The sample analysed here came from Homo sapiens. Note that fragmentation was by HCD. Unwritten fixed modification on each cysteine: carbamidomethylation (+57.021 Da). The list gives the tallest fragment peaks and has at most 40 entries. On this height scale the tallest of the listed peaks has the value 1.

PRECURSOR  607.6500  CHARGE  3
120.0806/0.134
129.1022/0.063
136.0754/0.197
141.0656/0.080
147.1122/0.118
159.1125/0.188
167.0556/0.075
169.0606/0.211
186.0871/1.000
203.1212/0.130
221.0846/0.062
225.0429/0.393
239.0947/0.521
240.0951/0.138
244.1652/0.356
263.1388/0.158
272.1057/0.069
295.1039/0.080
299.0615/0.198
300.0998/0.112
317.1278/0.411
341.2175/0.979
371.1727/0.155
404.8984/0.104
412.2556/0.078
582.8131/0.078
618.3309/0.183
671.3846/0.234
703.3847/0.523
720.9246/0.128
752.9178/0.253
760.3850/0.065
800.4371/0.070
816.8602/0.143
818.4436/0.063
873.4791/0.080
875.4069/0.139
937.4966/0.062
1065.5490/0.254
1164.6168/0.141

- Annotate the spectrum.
  147.1122  y1
244.1652  y2
341.2175  y3
412.2556  y4
800.4371  y8
937.4966  y9
1164.6168  y11
582.8131  y11++
618.3309  y12++
703.3847  y14++
752.9178  y15++
818.4436  y16++
186.0871  b2
317.1278  b3
129.1022  y1-H2O
671.3846  y14-CH4SO++
169.0606  b2-NH3
300.0998  b3-NH3

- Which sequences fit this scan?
  1. ANMVGLANLHAM[+15.9949]GIAPPK	high

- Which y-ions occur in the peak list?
  y1, y2, y3, y4, y8, y9, y11, y12, y14, y15 and y16.